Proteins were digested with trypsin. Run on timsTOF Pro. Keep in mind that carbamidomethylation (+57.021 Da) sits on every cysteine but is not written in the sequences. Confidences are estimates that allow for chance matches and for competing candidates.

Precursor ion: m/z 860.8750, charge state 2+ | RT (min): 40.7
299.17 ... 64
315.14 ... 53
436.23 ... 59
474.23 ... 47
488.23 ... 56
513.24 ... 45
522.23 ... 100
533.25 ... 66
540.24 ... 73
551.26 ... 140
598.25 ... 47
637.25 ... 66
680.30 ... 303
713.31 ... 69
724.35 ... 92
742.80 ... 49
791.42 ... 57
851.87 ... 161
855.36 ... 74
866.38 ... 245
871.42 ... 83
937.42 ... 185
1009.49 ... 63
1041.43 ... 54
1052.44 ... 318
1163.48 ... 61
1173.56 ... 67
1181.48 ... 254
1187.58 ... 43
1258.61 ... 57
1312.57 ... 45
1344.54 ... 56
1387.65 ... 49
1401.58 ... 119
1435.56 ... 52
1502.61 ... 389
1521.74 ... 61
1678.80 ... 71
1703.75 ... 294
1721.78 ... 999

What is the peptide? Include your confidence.
AFTGYEDAWEDNFR 0.90

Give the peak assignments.
  436.23 y3
  522.23 b5-18
  533.25 y4-18
  540.24 b5
  551.26 y4
  680.30 y5
  742.80 y12-18^2+
  851.87 parent-18^2+
  855.36 b8
  866.38 y6
  937.42 y7
  1041.43 b9
  1052.44 y8
  1163.48 y9-18
  1181.48 y9
  1344.54 y10
  1401.58 y11
  1502.61 y12

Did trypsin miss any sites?
Missed cleavages: none.